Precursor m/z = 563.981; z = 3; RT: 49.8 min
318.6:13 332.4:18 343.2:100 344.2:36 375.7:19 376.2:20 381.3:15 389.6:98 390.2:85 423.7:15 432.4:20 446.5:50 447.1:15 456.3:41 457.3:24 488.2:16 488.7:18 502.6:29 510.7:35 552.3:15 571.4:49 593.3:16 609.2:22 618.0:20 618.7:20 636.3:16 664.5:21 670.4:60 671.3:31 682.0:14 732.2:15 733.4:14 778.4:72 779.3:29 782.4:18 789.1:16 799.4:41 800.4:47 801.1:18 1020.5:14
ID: HRELGANLEVDIPVK
Confidence: near certain, 99%
Close rivals: nothing close
Modified residues: none; Elemental formula: C74H124N22O23; Intensity explained: 55%; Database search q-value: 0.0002; Order not fixed by the main ion series: H1-G5, A6-N7, P13-K15
Peak identities:
318.6 13 n/a
332.4 18 n/a
343.2 100 y3
344.2 36 n/a
375.7 19 n/a
376.2 20 n/a
381.3 15 n/a
389.6 98 b7(2+)
390.2 85 n/a
423.7 15 n/a
432.4 20 n/a
446.5 50 b8(2+)
447.1 15 n/a
456.3 41 y4
457.3 24 n/a
488.2 16 n/a
488.7 18 n/a
502.6 29 n/a
510.7 35 b9(2+)
552.3 15 n/a
571.4 49 y5
593.3 16 b5
609.2 22 n/a
618.0 20 b11(2+)
618.7 20 n/a
636.3 16 n/a
664.5 21 n/a
670.4 60 y6
671.3 31 y6+i
682.0 14 n/a
732.2 15 n/a
733.4 14 n/a
778.4 72 b7
779.3 29 b7+i
782.4 18 y7-NH3
789.1 16 n/a
799.4 41 y7
800.4 47 n/a
801.1 18 n/a
1020.5 14 b9

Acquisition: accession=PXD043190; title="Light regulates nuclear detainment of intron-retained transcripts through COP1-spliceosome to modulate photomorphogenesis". Material from Arabidopsis thaliana was analysed. Recorded for this sample: genotype: DCS6 overexpression (YFP tag); treatment: immunoprecipitation bait DCS6 (YFP tag). Cleaved with trypsin. The instrument in this experiment was Orbitrap Fusion; ions were fragmented by HCD. The fragment scans are low resolution (about ±0.5 m/z).